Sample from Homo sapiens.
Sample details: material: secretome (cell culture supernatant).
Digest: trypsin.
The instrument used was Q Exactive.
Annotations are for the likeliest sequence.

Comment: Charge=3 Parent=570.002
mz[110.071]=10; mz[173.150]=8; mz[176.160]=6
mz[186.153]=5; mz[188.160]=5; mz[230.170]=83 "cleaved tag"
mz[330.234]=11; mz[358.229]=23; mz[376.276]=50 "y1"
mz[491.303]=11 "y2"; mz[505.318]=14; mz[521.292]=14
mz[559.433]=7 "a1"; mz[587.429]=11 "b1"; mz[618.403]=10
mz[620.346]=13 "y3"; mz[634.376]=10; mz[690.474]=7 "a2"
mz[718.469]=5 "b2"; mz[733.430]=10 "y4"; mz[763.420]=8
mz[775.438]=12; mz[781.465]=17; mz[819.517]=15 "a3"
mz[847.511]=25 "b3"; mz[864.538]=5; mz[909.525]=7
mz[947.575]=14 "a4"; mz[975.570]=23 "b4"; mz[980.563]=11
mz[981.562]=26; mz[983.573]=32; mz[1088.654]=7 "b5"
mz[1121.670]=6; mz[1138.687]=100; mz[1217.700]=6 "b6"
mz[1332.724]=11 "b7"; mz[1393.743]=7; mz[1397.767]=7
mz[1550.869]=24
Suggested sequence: [+229.1629]-K[+229.1629]MEQLEDK[+229.1629] [almost certain, 99%]
Formula: C66[13C]12H133N14[15N]3O22S; Bonds covered: 7 of 7; Source protein: Thyroid receptor-interacting protein 11 (TRIP11, Q15643); Protein positions: 307-314; Organism: Homo sapiens; Residues whose order the peaks leave open: none